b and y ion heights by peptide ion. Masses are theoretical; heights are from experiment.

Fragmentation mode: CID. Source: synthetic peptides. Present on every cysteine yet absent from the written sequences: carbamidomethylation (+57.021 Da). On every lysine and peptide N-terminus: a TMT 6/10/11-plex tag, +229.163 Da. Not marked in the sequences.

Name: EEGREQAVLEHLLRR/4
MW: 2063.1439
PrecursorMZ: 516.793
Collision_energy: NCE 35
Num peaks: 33
175.119 10 y1
222.656 2 y3²⁺
279.198 3 y4²⁺
331.220 3 y2
345.886 1 y8³⁺
347.727 47 y5²⁺
351.193 5 b4²⁺
359.213 6 b1
412.248 2 y6²⁺
415.714 3 b5²⁺
444.304 11 y3
468.791 6 y7²⁺
479.743 5 b6²⁺
488.255 30 b2
503.262 28 b11³⁺
526.306 60 y13³⁺
540.956 6 b12³⁺
545.277 3 b3
553.843 12 y9²⁺
557.388 6 y4
564.796 16 b8²⁺
569.320 14 y14³⁺
578.651 1 b13³⁺
617.873 8 y10²⁺
621.338 25 b9²⁺
630.685 33 b14³⁺
682.394 10 y11²⁺
685.859 100 b10²⁺
694.447 3 y5
701.378 2 b4
754.389 15 b11²⁺
810.931 3 b12²⁺
867.473 3 b13²⁺

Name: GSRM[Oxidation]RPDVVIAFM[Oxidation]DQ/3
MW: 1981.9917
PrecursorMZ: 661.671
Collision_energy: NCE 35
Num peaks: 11
262.103 14 y2
523.274 100 b7²⁺
572.808 14 b8²⁺
622.343 29 b9²⁺
627.244 14 y5
678.885 57 b10²⁺
714.403 57 b11²⁺
787.937 86 b12²⁺
861.455 100 b13²⁺
918.969 100 b14²⁺
938.465 29 y8

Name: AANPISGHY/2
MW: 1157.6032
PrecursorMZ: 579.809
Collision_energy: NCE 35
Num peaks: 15
301.207 11 b1
319.140 27 y2
372.244 5 b2
376.162 15 y3
463.194 31 y4
486.287 33 b3
489.272 100 b8²⁺
583.340 5 b4
673.330 12 y6
696.424 72 b5
783.456 45 b6
787.373 1 y7
840.478 81 b7
858.410 3 y8
977.537 1 b8

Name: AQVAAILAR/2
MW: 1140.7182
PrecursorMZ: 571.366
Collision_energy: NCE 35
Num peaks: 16
175.119 20 y1
246.156 3 y2
301.207 31 b1
359.240 8 y3
429.266 38 b2
472.324 8 y4
528.334 32 b3
543.361 15 y5
599.371 28 b4
614.398 38 y6
670.409 87 b5
713.467 33 y7
783.493 100 b6
841.525 61 y8
896.577 52 b7
967.614 41 b8

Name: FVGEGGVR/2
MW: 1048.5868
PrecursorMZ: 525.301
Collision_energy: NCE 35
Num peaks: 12
175.119 15 y1
274.187 1 y2
377.239 28 b1
388.230 100 y4
476.307 21 b2
533.328 9 b3
574.294 21 y6
662.371 84 b4
673.363 35 y7
719.393 10 b5
776.414 47 b6
875.482 31 b7

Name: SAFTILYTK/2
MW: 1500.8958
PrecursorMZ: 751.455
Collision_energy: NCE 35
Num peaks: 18
317.202 20 b1
376.276 43 y1
377.239 9 y4²⁺
388.239 31 b2
433.781 3 y5²⁺
477.323 77 y2
535.308 47 b3
593.358 4 y8²⁺
636.355 91 b4
640.387 100 y3
753.471 1 y4
862.524 81 b6
866.555 39 y5
967.603 46 y6
1025.587 34 b7
1114.671 31 y7
1126.635 19 b8
1185.708 20 y8

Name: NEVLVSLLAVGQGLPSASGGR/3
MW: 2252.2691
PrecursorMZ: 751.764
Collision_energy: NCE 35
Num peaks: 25
289.162 3 y3
376.194 11 y4
447.231 3 y5
473.256 3 b2
493.754 1 y11²⁺
534.263 3 y6
543.289 3 y12²⁺
572.324 4 b3
631.316 100 y7
635.349 20 y14²⁺
685.408 7 b4
691.891 1 y15²⁺
735.407 11 y16²⁺
744.400 8 y8
784.477 9 b5
801.421 21 y9
871.509 4 b6
929.480 9 y10
984.593 4 b7
986.501 16 y11
1085.570 3 y12
1097.677 4 b8
1168.714 5 b9
1267.782 7 b10
1324.804 1 b11

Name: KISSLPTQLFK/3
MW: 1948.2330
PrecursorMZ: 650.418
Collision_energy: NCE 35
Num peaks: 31
262.176 3 y2²⁺
294.218 4 b1²⁺
350.760 5 b2²⁺
376.276 36 y1
382.747 2 y4²⁺
394.276 12 b3²⁺
433.271 5 y5²⁺
437.792 36 b4²⁺
481.797 25 y6²⁺
494.334 100 b5²⁺
523.344 86 y2
538.339 4 y7²⁺
542.860 12 b6²⁺
587.428 9 b1
593.384 37 b7²⁺
625.371 4 y9²⁺
636.428 58 y3
657.413 31 b8²⁺
681.913 2 y10²⁺
700.512 9 b2
713.955 36 b9²⁺
764.487 19 y4
787.544 18 b3
865.534 16 y5
874.576 10 b4
962.587 50 y6
987.660 45 b5
1075.671 2 y7
1162.703 2 y8
1185.761 3 b7
1249.735 2 y9

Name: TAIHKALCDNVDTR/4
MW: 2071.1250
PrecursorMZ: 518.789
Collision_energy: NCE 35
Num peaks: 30
175.119 3 y1
276.167 80 y2
337.223 38 b5³⁺
360.903 40 b6³⁺
391.194 7 y3
398.597 19 b7³⁺
402.255 1 b2
440.185 7 y7²⁺
451.941 12 b8³⁺
474.252 3 y10³⁺
490.262 40 y4
496.727 10 y8²⁺
505.332 64 b5²⁺
528.297 38 b10³⁺
532.245 4 y9²⁺
540.850 41 b6²⁺
557.633 2 y12³⁺
561.320 29 b11³⁺
581.312 2 y13³⁺
597.392 12 b7²⁺
599.662 100 b12³⁺
604.305 13 y5
633.345 2 b13³⁺
652.398 1 b4
677.407 6 b8²⁺
719.332 11 y6
734.921 6 b9²⁺
791.942 5 b10²⁺
879.362 16 y7
992.447 3 y8